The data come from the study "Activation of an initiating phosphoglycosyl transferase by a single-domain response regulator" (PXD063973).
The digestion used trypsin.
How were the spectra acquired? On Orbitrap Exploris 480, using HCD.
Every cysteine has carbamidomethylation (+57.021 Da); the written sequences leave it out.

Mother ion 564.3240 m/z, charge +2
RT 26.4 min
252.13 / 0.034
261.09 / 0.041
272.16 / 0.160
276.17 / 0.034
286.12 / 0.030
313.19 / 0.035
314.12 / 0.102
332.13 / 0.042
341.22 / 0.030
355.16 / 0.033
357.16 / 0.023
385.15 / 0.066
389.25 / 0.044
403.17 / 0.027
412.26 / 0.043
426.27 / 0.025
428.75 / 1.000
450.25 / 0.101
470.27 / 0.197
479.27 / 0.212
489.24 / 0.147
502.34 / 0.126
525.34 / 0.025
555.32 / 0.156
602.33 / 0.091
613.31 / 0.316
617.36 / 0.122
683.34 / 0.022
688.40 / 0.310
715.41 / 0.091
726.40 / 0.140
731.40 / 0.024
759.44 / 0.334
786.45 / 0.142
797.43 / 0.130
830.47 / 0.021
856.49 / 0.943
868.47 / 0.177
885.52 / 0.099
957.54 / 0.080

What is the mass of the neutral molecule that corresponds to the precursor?
1126.633 Da, where the mass equals 2 times (m/z − 1.00728).

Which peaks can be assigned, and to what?
276.17 is y2 +TR, 389.25 is y3 +L, 502.34 is y4 +L, 617.36 is y5 +D, 688.40 is y6 +A, 759.44 is y7 +A, 856.49 is y8 +P, 428.75 is y8++, 957.54 is y9 +T, 479.27 is y9++, 272.16 is b3 +GLT, 470.27 is y9-H2O++, 555.32 is precursor-H2O++, 355.16 is int PAAD

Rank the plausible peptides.
1) GLTPAADLLTR (99%)
Likely also present: EMAAIYGAFR (2+), giving 261.09 is b2, 332.13 is b3, 403.17 is b4, 450.25 is y4, 613.31 is y5, 726.40 is y6, 797.43 is y7, 868.47 is y8